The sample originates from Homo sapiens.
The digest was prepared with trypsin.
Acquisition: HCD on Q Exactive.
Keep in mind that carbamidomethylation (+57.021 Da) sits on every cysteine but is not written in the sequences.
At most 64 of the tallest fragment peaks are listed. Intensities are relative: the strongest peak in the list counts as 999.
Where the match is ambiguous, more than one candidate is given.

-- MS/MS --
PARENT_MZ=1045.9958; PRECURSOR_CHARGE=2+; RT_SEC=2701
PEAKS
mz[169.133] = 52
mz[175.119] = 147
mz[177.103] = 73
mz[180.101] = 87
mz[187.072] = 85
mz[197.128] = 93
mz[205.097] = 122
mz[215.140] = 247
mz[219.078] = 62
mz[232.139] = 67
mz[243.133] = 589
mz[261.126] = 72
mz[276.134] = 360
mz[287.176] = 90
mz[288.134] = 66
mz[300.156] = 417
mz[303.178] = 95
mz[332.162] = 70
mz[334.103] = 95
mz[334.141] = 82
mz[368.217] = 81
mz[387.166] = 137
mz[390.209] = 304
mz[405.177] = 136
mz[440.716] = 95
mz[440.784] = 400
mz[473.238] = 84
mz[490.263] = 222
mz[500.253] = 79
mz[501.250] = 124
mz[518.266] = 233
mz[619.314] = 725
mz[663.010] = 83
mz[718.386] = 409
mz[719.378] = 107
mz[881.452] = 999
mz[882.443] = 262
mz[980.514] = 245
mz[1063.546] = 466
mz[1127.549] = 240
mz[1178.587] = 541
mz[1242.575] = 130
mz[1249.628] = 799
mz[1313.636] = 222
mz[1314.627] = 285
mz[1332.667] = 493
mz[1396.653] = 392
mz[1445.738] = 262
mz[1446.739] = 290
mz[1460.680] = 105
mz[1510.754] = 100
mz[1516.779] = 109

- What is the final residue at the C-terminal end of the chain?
  Arginine (R)

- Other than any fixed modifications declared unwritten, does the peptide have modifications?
  Yes; oxidation on M7 and oxidation on M10.

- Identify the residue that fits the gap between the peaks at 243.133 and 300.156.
  With a residue mass of 57.021, glycine (G) matches the gap of 57.023.

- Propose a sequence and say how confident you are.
  LEGFALM(ox)ADM(ox)VYVTQSAGR
Match confidence: 0.99

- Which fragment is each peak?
  175.119: y1; 177.103: int(GF-28); 187.072: int(EG); 205.097: int(GF); 215.140: a2; 219.078: int(M(ox)A); 232.139: y2; 243.133: b2; 261.126: int(LM(ox)); 276.134: int(GFA); 300.156: b3; 303.178: y3; 332.162: int(ALM(ox)); 334.141: int(EGF); 390.209: y4; 405.177: int(EGFA); 490.263: a5; 500.253: b5-18; 501.250: y5-17; 518.266: b5; 619.314: y6; 718.386: y7; 881.452: y8; 980.514: y9; 1063.546: y10-64; 1127.549: y10; 1178.587: y11-64; 1242.575: y11; 1313.636: y12; 1396.653: y13-64

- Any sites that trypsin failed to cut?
  No.

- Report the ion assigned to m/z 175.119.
  The peak at m/z 175.119 is assigned to y1, which represents the last residue (R), charge 1+.